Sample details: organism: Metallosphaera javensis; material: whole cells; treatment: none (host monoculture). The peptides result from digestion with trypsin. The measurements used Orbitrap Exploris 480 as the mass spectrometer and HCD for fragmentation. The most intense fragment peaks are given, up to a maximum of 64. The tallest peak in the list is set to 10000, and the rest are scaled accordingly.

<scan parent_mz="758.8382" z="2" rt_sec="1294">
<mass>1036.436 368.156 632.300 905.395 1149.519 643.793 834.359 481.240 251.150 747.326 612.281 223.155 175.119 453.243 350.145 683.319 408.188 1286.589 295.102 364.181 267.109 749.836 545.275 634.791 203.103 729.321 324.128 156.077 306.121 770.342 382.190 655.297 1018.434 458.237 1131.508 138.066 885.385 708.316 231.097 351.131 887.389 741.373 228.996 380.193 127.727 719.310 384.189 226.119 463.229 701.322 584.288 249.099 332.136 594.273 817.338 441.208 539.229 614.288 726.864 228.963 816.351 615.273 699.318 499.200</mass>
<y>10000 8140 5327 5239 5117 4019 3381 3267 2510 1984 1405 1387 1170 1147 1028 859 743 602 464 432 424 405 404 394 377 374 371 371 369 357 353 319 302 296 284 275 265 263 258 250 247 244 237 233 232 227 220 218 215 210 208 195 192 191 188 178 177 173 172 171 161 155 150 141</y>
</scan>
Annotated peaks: y1 +R = 175.119; y4 +GPE = 458.237; y6 +SS = 632.300; y7 +N[Deamidated] = 747.326; y8 +S = 834.359; y9 +A = 905.395; y10 +M = 1036.436; y11 +L = 1149.519; y12 +H = 1286.589; y12 2+ = 643.793; y13 2+ +E = 708.316; b2 +TE = 231.097; b3 +H = 368.156; b4 +L = 481.240; b5 +M = 612.281; b6 +A = 683.319; b8 +SN[Deamidated] = 885.385; y3-NH3 = 384.189; y4-NH3 = 441.208; y6-H2O = 614.288; y6-NH3 = 615.273; y7-H2O = 729.321; y8-H2O = 816.351; y8-NH3 = 817.338; y9-H2O = 887.389; y10-H2O = 1018.434; y11-H2O = 1131.508; y12-H2O 2+ = 634.791; b3-H2O = 350.145; b4-H2O = 463.229; b5-H2O = 594.273; a2 = 203.103; a4 = 453.243; a5 = 584.288; prec-H2O 2+ = 749.836; int HL-CO = 223.155; int EH-H2O = 249.099; int HL = 251.150; int EH = 267.109; int EHL = 380.193; int HLM = 382.190
Peptide: TEHLMASN[Deamidated]SSGPER
Chance of being right: 99%
Mods: deamidation on N8
Theoretical neutral mass: 1515.6624 Da
Precursor mass error: -0.3 ppm